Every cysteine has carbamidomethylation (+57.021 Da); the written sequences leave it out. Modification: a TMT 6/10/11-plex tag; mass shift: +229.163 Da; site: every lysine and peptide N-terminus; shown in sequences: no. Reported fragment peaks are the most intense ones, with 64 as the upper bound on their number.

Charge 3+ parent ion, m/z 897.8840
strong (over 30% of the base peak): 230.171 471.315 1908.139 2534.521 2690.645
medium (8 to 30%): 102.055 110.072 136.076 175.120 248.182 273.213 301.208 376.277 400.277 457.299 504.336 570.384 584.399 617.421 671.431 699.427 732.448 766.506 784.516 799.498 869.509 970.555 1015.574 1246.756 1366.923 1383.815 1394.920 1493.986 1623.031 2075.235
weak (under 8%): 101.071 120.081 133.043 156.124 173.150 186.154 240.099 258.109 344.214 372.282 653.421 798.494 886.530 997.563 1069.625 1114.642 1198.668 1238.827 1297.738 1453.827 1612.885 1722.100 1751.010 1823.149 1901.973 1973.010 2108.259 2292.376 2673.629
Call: AVAISLPKGVVEVTHDLQK
Reliability: confident
Mods: only the fixed ones | Chemical formula: C114[13C]12H214N27[15N]3O33 | Precursor error: -0.1 ppm | Backbone bonds with an ion: 16 of 18 | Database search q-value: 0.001 | Taxon: Homo sapiens
Matched peaks:
m/z 101.07: imm(Q)
m/z 102.06: imm(E)
m/z 110.07: imm(H)
m/z 230.17: cleaved tag
m/z 273.21: a1
m/z 301.21: b1
m/z 372.28: a2
m/z 376.28: y1
m/z 400.28: b2
m/z 471.32: b3
m/z 504.34: y2
m/z 584.40: b4
m/z 617.42: y3
m/z 653.42: b5-H2O
m/z 671.43: b5
m/z 732.45: y4
m/z 766.51: b6-H2O
m/z 784.52: b6
m/z 869.51: y5
m/z 970.56: y6
m/z 1069.63: y7
m/z 1198.67: y8
m/z 1238.83: b8
m/z 1297.74: y9
m/z 1366.92: a10
m/z 1394.92: b10
m/z 1453.83: y11
m/z 1493.99: b11
m/z 1623.03: b12
m/z 1722.10: b13
m/z 1823.15: b14
m/z 1908.14: y13
m/z 2075.24: b16
m/z 2108.26: y15
m/z 2292.38: y17

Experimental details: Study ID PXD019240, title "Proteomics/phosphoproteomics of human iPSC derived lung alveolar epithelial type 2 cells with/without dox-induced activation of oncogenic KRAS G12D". The origin of the sample is Homo sapiens. Proteolytic enzyme: trypsin. The peptides were measured on Q Exactive HF-X. These are deconvoluted peaks, so an ion of higher charge, the precursor included, can appear at its 1+ m/z.